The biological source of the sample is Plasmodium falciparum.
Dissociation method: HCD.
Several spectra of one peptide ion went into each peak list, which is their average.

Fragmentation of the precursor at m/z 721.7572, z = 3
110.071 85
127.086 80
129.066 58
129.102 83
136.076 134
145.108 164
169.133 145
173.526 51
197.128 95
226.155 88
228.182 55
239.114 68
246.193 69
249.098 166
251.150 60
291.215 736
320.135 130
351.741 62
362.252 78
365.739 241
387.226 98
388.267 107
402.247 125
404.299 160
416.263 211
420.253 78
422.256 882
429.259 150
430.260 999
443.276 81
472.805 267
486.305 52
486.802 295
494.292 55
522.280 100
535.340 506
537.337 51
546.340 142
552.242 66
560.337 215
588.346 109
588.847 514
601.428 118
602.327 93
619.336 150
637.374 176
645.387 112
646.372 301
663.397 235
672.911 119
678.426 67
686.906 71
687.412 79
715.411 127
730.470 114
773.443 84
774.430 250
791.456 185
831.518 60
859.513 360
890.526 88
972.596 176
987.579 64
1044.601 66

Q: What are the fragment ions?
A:
  145.108 cleaved tag
  169.133 internal PV-28
  197.128 internal PV
  291.215 y1
  365.739 b4(2+)
  402.247 internal K[iTRAQ4plex]E
  422.256 y2
  430.260 b5(2+)
  486.802 b6(2+)
  494.292 y7(2+)
  535.340 y3
  560.337 b7(2+)
  588.847 b8(2+)
  601.428 b3
  602.327 internal AK[iTRAQ4plex]EE
  637.374 b9(2+)
  645.387 y4-18
  646.372 y4-17
  663.397 y4
  686.906 b10(2+)
  687.412 b10(2+) isotope
  730.470 b4
  774.430 y5-17
  791.456 y5
  831.518 a5
  859.513 b5
  890.526 y6
  972.596 b6
  987.579 y7
  1044.601 y8

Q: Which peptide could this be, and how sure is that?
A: [iTRAQ4plex]-IAK[iTRAQ4plex]EEIFGPVQQIMK[iTRAQ4plex]
Estimated confidence: very strong